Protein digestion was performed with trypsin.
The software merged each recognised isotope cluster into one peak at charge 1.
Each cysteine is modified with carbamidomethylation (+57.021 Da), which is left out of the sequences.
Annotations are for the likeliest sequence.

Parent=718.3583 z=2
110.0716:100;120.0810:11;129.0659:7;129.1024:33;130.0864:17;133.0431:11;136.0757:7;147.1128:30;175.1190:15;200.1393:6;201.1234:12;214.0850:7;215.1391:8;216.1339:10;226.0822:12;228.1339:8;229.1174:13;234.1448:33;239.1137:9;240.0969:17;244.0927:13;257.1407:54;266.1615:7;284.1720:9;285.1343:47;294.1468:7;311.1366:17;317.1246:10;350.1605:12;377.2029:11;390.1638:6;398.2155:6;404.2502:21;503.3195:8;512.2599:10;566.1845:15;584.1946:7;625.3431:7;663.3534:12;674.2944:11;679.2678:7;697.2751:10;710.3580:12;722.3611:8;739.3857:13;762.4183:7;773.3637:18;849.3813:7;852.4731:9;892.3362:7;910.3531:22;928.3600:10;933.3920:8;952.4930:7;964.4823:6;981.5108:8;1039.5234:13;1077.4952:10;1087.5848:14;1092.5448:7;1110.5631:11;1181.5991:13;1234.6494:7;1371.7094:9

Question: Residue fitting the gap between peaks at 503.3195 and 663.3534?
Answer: For a gap of 160.0339, the match is cysteine (C) with carbamidomethylation, with residue mass 160.0306.

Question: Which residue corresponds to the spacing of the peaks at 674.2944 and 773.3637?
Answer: Taking the difference yields 99.0693, in agreement with valine (V), residue mass 99.0684.

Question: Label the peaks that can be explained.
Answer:
- 110.0716: imm H
- 120.0810: imm F
- 129.1024: y1-H2O+
- 130.0864: y1-NH3+
- 133.0431: imm C(cam)
- 147.1128: y1+
- 201.1234: int. LS
- 216.1339: y2-H2O+
- 234.1448: y2+
- 257.1407: a2+
- 285.1343: b2+
- 404.2502: y4+
- 503.3195: y5+
- 663.3534: y6+
- 674.2944: b5+
- 762.4183: y7+
- 773.3637: b6+
- 933.3920: b7+
- 1087.5848: y10-CH4SO+
- 1234.6494: y11-CH4SO+

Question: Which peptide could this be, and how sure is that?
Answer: HFM[+15.9949]ELVCVGLSK
Confidence in the match: confident, 99%

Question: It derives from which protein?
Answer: Small ribosomal subunit protein mS31 (LOC118278023, A0A9R0DHD5, Spodoptera frugiperda), residues 304 to 315 (other genes whose proteins hold it: 2).

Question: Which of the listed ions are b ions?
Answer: b2, b5, b6 and b7.

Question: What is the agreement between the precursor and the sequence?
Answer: Taking 718.3572 as the calculated m/z, the error equals +1.5 ppm.